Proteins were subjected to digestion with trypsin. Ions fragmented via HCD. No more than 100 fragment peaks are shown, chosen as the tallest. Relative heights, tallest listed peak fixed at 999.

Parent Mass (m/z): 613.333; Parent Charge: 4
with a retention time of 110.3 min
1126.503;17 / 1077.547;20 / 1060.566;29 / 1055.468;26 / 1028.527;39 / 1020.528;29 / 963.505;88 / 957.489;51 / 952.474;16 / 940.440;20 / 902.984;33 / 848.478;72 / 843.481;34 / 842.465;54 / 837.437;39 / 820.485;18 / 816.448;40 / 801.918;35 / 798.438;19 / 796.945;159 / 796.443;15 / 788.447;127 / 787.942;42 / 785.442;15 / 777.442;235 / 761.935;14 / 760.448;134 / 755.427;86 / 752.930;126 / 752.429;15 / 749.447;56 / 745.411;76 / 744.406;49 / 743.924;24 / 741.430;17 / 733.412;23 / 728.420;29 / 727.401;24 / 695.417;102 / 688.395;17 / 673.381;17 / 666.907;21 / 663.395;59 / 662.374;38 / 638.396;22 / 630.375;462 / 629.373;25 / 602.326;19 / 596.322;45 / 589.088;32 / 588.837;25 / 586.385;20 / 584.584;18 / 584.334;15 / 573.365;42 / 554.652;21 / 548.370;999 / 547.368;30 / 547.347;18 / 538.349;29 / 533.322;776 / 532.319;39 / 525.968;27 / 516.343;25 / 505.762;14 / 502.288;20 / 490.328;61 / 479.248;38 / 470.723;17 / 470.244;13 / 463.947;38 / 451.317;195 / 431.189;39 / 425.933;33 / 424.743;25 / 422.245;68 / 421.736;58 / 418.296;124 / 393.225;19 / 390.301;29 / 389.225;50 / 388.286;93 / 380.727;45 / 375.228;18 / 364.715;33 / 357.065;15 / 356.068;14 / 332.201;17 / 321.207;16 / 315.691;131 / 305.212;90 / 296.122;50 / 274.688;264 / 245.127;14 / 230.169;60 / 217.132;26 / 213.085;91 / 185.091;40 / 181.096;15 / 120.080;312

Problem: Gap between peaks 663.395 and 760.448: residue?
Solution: For a gap of 97.053, the match is proline (P), with residue mass 97.053.

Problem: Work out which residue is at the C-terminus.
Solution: K, that is, lysine.

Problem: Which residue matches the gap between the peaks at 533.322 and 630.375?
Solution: The step is 97.053; proline (P) has residue mass 97.053 and matches it.

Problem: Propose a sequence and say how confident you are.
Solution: [TMTpro]-LDPFADGGK[TMTpro]T[Phospho]PDPK[TMTpro]
Probability: 99%

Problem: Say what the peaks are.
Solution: Imm-F (120.080); int DP-CO (185.091); int DP (213.085); int PF-CO (217.132); int PF (245.127); y2++ (274.688); tag ion (305.212); y3++ (332.201); y4++ (380.727); a1 (390.301); b1 (418.296); y5-H3PO4++ (422.245); int DPFA (431.189); y1 (451.317); int GK[TMTpro] (490.328); b2 (533.322); int GGK[TMTpro] (547.347); y2 (548.370); p-H3PO4++++ (588.837); p-H3PO4++++ 13C (589.088); b3 (630.375); y6-H3PO4++ (638.396); int DGGK[TMTpro] (662.374); y3 (663.395); y7-H3PO4++ (666.907); y8-H3PO4++ (695.417); y8++ (744.406); a4 (749.447); y9-H3PO4++ (752.930); b9++ (755.427); y4 (760.448); b4 (777.442); y10-H3PO4++ (788.447); b10-H3PO4++ (796.945); y9++ (801.918); a5 (820.485); y10++ (837.437); y5-H3PO4 (843.481); b5 (848.478); b12-H3PO4++ (902.984); b6 (963.505); b7 (1020.528); b8 (1077.547)

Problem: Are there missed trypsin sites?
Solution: Yes, 1: after K9.

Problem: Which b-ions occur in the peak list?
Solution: b1, b2, b3, b4, b5, b6, b7, b8 and b9.